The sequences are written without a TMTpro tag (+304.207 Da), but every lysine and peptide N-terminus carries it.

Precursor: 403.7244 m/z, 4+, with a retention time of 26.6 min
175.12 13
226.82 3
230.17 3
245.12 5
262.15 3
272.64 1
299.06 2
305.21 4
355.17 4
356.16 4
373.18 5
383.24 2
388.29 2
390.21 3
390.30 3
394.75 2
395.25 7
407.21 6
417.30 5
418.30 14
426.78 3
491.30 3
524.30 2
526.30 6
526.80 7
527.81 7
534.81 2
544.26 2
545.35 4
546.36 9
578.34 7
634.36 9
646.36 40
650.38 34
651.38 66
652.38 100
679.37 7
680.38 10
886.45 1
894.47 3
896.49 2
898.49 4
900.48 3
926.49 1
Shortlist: {"DKESHTMR": "90%"}
Mods: only the fixed ones
Chemical formula: C55[13C]14H116N16[15N]4O21S
Bonds covered: 5 of 7
Ions assigned: 175.12 -> y1; 407.21 -> y3; 544.26 -> y4; 272.64 -> y4²⁺; 426.78 -> b2²⁺; 491.30 -> b3²⁺; 534.81 -> b4²⁺; 526.30 -> b4-NH3²⁺; 305.21 -> tag ion; 526.80 -> b4-NH3²⁺ 13C

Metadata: Protein cleavage by trypsin. Source instrument: Orbitrap Fusion Lumos.